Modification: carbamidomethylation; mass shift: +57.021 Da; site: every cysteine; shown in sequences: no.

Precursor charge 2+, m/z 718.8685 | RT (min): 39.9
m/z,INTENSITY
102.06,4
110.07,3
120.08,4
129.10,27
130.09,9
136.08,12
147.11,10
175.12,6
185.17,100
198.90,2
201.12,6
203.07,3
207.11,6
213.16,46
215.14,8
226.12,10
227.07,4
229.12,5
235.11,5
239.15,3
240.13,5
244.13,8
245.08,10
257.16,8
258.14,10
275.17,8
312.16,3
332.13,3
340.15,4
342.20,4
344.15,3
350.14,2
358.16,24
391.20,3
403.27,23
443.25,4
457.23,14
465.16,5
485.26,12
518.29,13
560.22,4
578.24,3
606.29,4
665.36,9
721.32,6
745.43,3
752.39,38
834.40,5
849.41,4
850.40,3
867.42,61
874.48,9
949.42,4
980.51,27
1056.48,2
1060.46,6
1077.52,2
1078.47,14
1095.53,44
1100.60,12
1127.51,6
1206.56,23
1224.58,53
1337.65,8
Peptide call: VLEDIDSFDKQK 99%
Molecular formula: C63H101N15O23 | Intensity explained: 81% | Bonds covered: 11 of 11
Assigned peaks: 102.06: immonium E; 120.08: immonium F; 129.10: y1-H2O+; 130.09: y1-NH3+; 147.11: y1+; 185.17: a2+; 201.12: DI-CO internal; 203.07: DS internal; 207.11: SF-CO internal; 213.16: b2+; 227.07: ED-H2O internal; 229.12: DI internal; 235.11: SF internal; 244.13: DK internal; 245.08: ED internal; 257.16: y2-H2O+; 258.14: y2-NH3+; 275.17: y2+; 332.13: DSF-H2O internal; 340.15: LED-H2O internal; 342.20: b3+; 344.15: DID internal; 350.14: DSF internal; 358.16: LED internal; 391.20: FDK internal; 403.27: y3+; 457.23: b4+; 465.16: DSFD internal; 518.29: y4+; 665.36: y5+; 752.39: y6+; 849.41: y7-H2O+; 850.40: y7-NH3+; 867.42: y7+; 980.51: y8+; 1077.52: y9-H2O+; 1095.53: y9+; 1206.56: y10-H2O+; 1224.58: y10+; 1337.65: y11+

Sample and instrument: The sample comes from Schistosoma mansoni. Experimental condition: material: esophageal fragment; time: adult, 45 days after mouse infection. Digested with trypsin.